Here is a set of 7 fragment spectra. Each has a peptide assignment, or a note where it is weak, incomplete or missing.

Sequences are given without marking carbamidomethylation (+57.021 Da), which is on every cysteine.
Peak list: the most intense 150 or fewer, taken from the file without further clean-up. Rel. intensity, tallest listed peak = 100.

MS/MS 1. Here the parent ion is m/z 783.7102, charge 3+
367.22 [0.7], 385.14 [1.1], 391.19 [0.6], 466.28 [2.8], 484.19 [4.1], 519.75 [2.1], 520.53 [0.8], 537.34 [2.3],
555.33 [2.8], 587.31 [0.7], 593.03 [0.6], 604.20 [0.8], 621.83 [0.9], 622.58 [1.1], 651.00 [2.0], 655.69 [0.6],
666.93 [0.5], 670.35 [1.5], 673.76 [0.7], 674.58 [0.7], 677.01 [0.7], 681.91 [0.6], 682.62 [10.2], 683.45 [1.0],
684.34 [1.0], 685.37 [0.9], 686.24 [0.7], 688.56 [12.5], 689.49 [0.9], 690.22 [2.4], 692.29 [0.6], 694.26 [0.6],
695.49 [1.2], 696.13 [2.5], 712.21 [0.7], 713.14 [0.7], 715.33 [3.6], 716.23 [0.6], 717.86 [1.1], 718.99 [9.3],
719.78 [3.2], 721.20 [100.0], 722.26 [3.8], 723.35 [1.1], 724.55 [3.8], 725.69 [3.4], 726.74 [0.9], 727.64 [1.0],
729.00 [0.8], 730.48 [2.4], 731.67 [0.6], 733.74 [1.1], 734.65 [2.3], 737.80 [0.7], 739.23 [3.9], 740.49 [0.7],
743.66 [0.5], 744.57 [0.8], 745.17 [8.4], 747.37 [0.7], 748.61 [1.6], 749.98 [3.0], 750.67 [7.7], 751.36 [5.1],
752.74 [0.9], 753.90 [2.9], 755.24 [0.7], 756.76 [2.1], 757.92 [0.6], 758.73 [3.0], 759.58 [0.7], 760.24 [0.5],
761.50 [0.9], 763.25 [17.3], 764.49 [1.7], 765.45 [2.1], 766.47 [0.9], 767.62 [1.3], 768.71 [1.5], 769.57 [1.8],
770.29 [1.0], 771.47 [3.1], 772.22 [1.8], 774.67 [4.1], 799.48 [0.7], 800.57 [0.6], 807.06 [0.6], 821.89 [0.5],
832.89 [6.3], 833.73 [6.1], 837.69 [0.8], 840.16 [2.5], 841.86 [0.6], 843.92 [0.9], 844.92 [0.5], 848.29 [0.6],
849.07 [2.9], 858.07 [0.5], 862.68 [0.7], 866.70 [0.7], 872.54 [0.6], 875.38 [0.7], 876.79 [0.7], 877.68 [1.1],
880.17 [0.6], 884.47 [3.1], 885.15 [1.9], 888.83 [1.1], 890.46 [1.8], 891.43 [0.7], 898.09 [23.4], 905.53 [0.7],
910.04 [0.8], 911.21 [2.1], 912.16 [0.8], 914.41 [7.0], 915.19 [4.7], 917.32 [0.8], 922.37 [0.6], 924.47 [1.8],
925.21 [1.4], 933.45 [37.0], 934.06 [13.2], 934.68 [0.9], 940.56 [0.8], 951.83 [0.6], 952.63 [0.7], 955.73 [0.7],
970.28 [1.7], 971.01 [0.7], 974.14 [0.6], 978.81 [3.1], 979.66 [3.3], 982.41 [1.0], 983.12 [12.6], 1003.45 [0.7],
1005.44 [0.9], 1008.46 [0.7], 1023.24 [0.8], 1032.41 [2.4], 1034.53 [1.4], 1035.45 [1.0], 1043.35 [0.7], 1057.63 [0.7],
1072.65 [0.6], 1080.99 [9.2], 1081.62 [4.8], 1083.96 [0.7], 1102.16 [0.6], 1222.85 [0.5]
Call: TSPVVAPTS[Phospho]EPSS[Phospho]PLHTQLLK
ID confidence: 0.60
Other contenders: TSPVVAPT[Phospho]SEPSS[Phospho]PLHTQLLK (0.15); TSPVVAPTS[Phospho]EPS[Phospho]SPLHTQLLK (0.15); TSPVVAPTSEPS[Phospho]S[Phospho]PLHTQLLK (0.05)
Peak assignments under the best match:
- y15²⁺, 898.09
- y16²⁺, 933.45
- y17²⁺, 983.12
- y19²⁺, 1080.99
- y19³⁺, 721.20
- b5, 484.19
- b6, 555.33
- y15-H3PO4²⁺, 849.07
- y16-H3PO4²⁺, 884.47
- b6-H2O, 537.34
- y19-H3PO4³⁺ or y18³⁺, 688.56

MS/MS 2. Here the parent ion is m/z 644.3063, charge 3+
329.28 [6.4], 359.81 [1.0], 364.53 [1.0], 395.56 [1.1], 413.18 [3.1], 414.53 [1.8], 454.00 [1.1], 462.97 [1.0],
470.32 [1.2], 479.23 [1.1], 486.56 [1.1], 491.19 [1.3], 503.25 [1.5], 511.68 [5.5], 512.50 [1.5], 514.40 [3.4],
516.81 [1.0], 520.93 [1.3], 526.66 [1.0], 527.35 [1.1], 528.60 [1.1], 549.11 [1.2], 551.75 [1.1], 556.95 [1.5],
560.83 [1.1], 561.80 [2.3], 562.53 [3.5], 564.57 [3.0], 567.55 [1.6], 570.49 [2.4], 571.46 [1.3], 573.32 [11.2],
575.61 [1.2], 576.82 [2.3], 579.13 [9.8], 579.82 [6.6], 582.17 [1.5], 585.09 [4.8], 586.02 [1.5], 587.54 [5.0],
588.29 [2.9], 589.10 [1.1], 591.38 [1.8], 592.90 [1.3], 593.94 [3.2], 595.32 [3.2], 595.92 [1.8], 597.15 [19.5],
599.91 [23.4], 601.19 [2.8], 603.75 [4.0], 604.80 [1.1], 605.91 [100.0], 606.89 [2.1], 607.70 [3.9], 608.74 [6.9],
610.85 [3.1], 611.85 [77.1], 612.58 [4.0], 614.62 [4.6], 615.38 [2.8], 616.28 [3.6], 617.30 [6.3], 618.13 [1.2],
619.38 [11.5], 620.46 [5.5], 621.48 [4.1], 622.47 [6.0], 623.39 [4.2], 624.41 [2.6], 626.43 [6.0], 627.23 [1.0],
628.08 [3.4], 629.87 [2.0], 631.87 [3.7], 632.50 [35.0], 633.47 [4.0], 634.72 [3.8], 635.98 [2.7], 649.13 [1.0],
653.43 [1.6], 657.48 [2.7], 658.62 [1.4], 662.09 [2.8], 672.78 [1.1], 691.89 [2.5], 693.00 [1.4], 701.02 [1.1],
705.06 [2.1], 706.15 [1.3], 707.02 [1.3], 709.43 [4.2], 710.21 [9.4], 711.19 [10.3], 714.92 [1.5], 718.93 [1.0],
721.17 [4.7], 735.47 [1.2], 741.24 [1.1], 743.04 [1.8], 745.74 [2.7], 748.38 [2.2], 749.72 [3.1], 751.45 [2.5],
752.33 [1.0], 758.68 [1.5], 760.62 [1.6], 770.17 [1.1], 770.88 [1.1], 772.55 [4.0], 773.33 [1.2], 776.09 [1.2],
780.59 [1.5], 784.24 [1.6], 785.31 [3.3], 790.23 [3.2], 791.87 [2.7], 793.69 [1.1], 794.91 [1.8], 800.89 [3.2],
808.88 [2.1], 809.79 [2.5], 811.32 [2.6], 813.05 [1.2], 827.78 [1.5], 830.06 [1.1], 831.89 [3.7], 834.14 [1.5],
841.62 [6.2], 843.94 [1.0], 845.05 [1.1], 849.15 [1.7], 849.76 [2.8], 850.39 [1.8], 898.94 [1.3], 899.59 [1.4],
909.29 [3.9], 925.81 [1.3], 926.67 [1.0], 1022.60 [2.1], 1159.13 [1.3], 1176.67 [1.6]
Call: SKQS[Phospho]PISTPTS[Phospho]PGSLRK
ID confidence: 0.45
Other contenders: S[Phospho]KQSPISTPTS[Phospho]PGSLRK (0.25); SKQS[Phospho]PISTPT[Phospho]SPGSLRK (0.10); S[Phospho]KQSPISTPT[Phospho]SPGSLRK (0.05)
Peak assignments under the best match:
- y11²⁺, 605.91
- y13²⁺, 711.19
- b4, 511.68
- b5, 608.74
- y11-H2O²⁺, 597.15
- precursor-H3PO4³⁺, 611.85
- b4 isotope, 512.50

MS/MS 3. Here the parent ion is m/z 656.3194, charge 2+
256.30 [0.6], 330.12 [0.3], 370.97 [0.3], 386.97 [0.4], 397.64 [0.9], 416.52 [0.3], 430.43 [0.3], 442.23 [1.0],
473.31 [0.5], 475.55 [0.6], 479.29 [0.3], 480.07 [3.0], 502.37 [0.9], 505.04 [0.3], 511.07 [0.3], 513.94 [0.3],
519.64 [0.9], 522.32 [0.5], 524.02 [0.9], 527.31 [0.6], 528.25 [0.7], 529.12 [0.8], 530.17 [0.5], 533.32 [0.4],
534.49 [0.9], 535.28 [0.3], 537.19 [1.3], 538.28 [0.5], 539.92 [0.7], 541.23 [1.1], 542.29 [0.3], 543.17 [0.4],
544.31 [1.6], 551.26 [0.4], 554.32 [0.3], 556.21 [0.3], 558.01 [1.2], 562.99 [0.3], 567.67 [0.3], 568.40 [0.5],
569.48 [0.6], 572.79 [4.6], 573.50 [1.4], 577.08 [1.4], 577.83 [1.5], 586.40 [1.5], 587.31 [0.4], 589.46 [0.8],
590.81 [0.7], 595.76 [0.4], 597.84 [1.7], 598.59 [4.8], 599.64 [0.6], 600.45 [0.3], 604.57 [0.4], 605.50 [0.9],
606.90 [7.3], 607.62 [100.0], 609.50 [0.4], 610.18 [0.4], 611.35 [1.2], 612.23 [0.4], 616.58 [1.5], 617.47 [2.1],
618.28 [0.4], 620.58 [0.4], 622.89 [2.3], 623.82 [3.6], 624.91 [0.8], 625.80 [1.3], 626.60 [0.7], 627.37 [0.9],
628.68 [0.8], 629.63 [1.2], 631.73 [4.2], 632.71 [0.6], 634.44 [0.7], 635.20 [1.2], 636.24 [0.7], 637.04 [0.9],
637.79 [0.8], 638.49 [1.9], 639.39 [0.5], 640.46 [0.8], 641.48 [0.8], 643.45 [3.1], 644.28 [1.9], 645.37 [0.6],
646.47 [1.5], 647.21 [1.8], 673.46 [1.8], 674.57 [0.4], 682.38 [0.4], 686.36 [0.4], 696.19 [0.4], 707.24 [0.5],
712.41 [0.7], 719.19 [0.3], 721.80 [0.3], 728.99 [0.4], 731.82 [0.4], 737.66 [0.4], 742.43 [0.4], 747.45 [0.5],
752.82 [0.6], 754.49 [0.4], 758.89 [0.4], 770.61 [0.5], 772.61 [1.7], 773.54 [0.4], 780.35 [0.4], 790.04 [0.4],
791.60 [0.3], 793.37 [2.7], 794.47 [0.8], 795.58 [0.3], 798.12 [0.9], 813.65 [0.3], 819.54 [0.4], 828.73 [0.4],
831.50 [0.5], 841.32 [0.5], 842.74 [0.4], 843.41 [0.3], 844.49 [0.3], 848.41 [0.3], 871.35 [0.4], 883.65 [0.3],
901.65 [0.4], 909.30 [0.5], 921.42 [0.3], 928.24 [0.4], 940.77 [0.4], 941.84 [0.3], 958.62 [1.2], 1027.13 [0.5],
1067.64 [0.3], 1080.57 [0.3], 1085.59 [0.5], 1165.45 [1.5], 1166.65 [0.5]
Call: S[Phospho]GEGEVSGLLRK
ID confidence: 0.99
Calculated mass: 1310.6231 Da; Bond coverage: 2 of 11; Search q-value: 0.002; Residues whose order the peaks leave open: G2-E3, G4-K12
Peak assignments:
- y9²⁺, 480.07
- y11²⁺, 572.79
- precursor-H3PO4²⁺, 607.62

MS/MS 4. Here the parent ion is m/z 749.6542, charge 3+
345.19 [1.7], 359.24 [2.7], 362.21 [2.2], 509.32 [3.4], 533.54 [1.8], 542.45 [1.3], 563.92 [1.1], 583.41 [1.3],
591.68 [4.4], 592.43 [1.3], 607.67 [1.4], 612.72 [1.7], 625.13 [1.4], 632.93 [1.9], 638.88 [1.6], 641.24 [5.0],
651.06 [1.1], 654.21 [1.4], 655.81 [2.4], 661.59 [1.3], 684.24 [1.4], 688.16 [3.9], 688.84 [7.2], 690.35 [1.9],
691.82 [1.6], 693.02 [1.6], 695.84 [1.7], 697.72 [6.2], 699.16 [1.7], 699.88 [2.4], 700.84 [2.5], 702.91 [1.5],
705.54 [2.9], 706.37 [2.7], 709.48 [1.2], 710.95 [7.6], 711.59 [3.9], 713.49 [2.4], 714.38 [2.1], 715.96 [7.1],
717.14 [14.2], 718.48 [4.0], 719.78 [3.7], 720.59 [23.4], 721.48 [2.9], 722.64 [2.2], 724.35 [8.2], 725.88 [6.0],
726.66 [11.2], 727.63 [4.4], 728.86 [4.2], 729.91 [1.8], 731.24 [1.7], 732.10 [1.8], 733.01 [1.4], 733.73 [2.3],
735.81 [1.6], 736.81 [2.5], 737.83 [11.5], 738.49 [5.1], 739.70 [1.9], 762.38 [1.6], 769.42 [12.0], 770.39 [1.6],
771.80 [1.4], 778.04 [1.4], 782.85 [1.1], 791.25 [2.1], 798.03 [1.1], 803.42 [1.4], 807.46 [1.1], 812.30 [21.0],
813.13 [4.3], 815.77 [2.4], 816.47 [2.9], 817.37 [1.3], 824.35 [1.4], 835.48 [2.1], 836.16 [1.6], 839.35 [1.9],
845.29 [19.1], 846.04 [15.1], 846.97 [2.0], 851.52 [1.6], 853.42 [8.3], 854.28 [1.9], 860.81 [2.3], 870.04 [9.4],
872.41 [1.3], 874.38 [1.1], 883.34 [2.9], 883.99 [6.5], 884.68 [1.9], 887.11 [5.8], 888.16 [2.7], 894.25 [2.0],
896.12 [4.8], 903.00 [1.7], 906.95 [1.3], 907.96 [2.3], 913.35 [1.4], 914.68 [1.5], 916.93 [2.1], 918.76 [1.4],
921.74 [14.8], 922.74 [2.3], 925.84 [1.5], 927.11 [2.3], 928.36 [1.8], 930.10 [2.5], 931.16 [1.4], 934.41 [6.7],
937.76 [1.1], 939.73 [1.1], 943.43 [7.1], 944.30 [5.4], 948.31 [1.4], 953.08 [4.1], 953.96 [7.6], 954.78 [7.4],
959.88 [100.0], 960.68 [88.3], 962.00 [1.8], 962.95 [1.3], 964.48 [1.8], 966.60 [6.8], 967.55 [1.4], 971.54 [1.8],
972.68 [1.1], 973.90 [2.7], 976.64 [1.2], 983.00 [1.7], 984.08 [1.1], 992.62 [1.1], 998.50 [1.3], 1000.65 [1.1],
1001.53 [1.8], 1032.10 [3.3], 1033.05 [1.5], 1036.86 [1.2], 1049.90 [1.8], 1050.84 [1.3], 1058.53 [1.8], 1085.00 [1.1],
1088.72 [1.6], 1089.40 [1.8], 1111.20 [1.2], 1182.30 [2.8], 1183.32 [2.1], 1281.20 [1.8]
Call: SDSS[Phospho]PEENGQAVLENTFSQK
ID confidence: 0.70
Other contenders: SDS[Phospho]SPEENGQAVLENTFSQK (0.15); S[Phospho]DSSPEENGQAVLENTFSQK (0.05)
Peak assignments under the best match:
- y3, 362.21
- y4, 509.32
- y6, 724.35
- y7, 853.42
- y8, 966.60
- y13²⁺, 718.48
- y16²⁺, 896.12
- b7, 812.30
- b11, 1182.30
- b16²⁺, 870.04
- b4-H3PO4, 359.24
- b14-H3PO4²⁺, 713.49
- precursor-H3PO4³⁺, 717.14
- b7 isotope, 813.13
- y7 isotope, 854.28
- y8 isotope, 967.55
- b11 isotope, 1183.32

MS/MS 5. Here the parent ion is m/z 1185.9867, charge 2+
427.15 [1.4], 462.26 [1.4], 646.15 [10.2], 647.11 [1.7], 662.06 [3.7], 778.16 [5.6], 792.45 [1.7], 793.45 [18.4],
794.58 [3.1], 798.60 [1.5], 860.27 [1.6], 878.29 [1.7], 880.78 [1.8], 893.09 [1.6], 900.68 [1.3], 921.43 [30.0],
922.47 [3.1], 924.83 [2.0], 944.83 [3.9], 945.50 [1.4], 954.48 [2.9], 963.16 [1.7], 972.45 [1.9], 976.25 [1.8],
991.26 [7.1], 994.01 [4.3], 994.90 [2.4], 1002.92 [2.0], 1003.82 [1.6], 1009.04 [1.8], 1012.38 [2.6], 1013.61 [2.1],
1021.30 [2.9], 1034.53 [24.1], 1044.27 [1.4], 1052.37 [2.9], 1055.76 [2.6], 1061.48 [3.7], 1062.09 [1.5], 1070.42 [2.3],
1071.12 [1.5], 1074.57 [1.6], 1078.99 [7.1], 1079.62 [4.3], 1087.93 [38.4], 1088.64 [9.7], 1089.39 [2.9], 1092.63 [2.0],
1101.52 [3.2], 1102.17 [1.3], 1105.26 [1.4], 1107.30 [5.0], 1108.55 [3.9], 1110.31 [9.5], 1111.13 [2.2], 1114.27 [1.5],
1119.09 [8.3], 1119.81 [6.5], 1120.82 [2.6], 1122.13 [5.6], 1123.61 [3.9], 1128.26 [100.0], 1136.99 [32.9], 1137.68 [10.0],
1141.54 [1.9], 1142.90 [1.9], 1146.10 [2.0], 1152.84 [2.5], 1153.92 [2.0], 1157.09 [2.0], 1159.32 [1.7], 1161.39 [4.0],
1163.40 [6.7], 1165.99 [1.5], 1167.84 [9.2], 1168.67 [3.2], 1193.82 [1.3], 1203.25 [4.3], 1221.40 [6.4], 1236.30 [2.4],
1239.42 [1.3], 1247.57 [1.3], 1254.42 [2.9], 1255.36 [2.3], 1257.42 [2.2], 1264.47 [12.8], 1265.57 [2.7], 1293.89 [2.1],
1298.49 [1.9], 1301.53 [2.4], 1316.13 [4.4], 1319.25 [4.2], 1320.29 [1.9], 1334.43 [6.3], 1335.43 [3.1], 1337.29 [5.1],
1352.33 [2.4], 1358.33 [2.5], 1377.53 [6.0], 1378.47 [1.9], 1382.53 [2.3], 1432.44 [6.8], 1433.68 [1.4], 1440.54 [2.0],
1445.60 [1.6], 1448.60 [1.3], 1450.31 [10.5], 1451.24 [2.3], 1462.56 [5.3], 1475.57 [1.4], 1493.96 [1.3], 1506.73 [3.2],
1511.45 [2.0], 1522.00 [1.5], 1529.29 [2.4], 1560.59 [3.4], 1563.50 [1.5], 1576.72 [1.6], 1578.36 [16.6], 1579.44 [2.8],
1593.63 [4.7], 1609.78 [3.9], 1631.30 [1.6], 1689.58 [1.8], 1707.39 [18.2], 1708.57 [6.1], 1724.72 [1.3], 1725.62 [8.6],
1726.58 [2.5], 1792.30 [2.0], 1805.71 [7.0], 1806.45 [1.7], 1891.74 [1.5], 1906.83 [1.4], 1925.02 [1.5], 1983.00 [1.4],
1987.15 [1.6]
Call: SGSS[Phospho]S[Phospho]PDSEITELKFPSISQD
ID confidence: 0.65
Other contenders: SGS[Phospho]SS[Phospho]PDSEITELKFPSISQD (0.20); SGS[Phospho]S[Phospho]SPDSEITELKFPSISQD (0.05)
Peak assignments under the best match:
- y6, 646.15
- y7, 793.45
- y8, 921.43
- y9, 1034.53
- y10, 1163.40
- y11, 1264.47
- y12, 1377.53
- y13, 1506.73
- y14, 1593.63
- b7, 778.16
- b9, 994.01
- b10, 1107.30
- b12, 1337.29
- b13, 1450.31
- b14, 1578.36
- b15, 1725.62
- y18-H3PO4²⁺, 1021.30
- b11-H3PO4, 1110.31
- b12-H2O, 1319.25
- b13-H3PO4, 1352.33
- b13-H2O, 1432.44
- b15-H2O, 1707.39
- precursor-H3PO4²⁺, 1136.99
- y6 isotope, 647.11
- y7 isotope, 794.58
- y8 isotope, 922.47
- b9 isotope, 994.90
- b11-H3PO4 isotope, 1111.13
- y11 isotope, 1265.57
- b12-H2O isotope, 1320.29
- y12 isotope, 1378.47
- b13 isotope, 1451.24
- b14 isotope, 1579.44
- b15 isotope, 1726.58

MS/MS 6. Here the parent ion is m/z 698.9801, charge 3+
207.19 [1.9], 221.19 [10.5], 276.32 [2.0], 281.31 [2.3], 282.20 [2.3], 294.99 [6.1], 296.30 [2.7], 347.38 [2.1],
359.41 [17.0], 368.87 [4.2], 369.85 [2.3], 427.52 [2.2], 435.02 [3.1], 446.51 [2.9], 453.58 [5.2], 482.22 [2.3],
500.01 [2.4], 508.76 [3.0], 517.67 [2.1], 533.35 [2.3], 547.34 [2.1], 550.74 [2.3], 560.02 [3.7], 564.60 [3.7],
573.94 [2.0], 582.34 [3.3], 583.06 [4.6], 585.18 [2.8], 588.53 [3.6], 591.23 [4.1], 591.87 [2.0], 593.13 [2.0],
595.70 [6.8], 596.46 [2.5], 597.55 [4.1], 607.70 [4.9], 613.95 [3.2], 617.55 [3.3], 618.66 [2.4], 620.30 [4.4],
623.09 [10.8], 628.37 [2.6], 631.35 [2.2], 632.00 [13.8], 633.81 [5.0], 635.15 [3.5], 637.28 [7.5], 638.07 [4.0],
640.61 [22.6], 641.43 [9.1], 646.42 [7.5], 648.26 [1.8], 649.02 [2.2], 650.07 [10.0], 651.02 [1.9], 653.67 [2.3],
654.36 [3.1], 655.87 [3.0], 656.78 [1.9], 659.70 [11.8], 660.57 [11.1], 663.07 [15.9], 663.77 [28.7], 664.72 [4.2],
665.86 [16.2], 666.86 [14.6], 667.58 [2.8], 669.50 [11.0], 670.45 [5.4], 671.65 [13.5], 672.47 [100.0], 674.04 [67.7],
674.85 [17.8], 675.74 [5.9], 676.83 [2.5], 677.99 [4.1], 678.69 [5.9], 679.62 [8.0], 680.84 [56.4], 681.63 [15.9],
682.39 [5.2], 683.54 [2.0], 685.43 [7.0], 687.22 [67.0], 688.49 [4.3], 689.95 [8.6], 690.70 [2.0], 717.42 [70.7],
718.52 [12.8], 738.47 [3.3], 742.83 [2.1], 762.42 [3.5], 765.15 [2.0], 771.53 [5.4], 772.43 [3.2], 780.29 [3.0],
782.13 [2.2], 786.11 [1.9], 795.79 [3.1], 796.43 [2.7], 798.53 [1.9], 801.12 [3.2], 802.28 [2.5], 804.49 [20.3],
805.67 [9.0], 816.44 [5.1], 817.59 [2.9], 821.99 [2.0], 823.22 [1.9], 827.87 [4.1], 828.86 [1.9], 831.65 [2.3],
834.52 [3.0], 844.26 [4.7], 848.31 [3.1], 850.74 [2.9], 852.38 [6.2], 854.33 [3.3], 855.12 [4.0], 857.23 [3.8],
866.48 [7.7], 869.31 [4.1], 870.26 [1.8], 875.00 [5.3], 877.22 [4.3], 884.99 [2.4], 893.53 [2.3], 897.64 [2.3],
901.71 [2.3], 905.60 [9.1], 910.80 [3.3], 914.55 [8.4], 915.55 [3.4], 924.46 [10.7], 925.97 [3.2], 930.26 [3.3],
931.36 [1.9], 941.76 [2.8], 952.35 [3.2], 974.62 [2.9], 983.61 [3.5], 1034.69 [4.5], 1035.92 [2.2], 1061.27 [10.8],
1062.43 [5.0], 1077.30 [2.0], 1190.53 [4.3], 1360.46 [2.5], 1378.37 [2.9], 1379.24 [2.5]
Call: S[Phospho]KSDSDTLFETSPSSVATR
ID confidence: 0.40
Other contenders: SKS[Phospho]DSDTLFETSPSSVATR (0.30); SKSDS[Phospho]DTLFETSPSSVATR (0.20)
Peak assignments under the best match:
- y2, 276.32
- y5, 533.35
- y6, 620.30
- y7, 717.42
- y7²⁺, 359.41
- y8, 804.49
- y9, 905.60
- b5, 585.18
- b8, 914.55
- b9, 1061.27
- b10, 1190.53
- b9-H3PO4²⁺, 482.22
- b12-H3PO4²⁺, 640.61
- b12-H2O²⁺, 680.84
- y7 isotope, 718.52
- y8 isotope, 805.67
- b8 isotope, 915.55
- b9 isotope, 1062.43

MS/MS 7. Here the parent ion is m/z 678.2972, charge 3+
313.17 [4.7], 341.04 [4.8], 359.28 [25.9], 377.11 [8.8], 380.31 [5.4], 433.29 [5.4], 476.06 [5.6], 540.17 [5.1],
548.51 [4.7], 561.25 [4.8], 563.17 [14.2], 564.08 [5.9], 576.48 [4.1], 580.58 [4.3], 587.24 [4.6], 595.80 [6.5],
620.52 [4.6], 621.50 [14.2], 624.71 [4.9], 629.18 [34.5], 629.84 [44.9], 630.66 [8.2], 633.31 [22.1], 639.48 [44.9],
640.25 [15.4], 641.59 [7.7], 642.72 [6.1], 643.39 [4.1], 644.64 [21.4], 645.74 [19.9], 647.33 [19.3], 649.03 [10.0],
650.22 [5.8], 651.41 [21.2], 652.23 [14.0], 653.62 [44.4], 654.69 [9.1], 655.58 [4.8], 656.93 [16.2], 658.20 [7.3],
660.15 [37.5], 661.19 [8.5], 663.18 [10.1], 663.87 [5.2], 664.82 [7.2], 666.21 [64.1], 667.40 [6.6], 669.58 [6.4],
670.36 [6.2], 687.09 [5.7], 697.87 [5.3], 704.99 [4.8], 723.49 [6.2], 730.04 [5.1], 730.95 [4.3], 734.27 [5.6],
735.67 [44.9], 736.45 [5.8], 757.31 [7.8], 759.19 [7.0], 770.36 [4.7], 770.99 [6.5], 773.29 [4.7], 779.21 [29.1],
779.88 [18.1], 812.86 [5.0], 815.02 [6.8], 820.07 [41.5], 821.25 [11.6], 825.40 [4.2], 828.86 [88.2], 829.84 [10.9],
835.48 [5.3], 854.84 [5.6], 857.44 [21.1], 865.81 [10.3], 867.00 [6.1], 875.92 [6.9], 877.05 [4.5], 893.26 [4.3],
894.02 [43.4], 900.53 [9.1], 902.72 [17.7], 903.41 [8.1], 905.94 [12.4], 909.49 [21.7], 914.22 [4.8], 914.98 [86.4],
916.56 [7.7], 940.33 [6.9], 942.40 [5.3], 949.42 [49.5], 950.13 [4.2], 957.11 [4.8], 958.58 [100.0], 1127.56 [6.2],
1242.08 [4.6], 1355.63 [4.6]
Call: DLYRPLS[Phospho]SDDLDSVGDSV
ID confidence: 0.75
Other contenders: DLYRPLSS[Phospho]DDLDSVGDSV (0.25)
Peak assignments under the best match:
- y4, 377.11
- y6, 563.17
- y16²⁺, 902.72
- b9, 1127.56
- b11, 1355.63
- b12²⁺, 735.67
- b13²⁺, 779.21
- b14²⁺, 828.86
- b15²⁺, 857.44
- b16²⁺, 914.98
- b17²⁺, 958.58
- y4-H2O, 359.28
- b12-H3PO4²⁺, 687.09
- b14-H2O²⁺, 820.07
- b16-H3PO4²⁺, 865.81
- b16-H2O²⁺, 905.94
- b17-H3PO4²⁺, 909.49
- b17-H2O²⁺, 949.42
- y6 isotope, 564.08

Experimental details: The sample derives from Mus musculus. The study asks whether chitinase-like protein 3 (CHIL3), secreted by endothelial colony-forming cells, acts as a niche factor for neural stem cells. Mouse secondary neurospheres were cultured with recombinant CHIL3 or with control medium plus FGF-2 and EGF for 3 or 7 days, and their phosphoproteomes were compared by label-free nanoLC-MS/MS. Protease for the digest: trypsin. Instrument of acquisition: LTQ Orbitrap. Fragment masses are of low resolution, good to about 0.5 m/z.